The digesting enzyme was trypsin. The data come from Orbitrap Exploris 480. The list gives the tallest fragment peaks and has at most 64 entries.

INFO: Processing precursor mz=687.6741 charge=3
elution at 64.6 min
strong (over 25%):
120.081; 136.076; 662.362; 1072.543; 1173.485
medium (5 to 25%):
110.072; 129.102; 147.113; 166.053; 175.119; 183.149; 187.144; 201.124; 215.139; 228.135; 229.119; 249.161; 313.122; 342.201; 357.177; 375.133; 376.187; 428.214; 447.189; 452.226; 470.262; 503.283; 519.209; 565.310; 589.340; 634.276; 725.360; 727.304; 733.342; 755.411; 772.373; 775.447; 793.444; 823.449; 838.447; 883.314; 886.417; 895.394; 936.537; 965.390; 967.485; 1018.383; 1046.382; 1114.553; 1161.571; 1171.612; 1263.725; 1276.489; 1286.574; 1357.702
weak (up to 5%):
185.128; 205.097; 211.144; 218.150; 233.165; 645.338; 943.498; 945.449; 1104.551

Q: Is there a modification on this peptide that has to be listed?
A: None.

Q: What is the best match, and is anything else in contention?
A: AHPYEEPAYDLIPLYNR, 0.99

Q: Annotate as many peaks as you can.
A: {"y5": 662.362, "Imm-Y": 136.076, "b10": 1173.485, "b6": 727.304, "b8": 895.394, "Imm-H": 110.072, "y1": 175.119, "b11": 1286.574, "y6": 775.447, "int. PYEE": 519.209, "int. PAYD": 447.189, "y4": 565.310, "int. DLI": 342.201, "y3": 452.226, "y5-17": 645.338}

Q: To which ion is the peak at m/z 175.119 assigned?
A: m/z 175.119 is assigned as y1, that is, the last residue (R), charge 1+.

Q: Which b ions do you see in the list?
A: b6, b8, b10 and b11.

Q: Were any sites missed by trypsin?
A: None present.

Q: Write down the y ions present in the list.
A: y1, y3, y4, y5 and y6.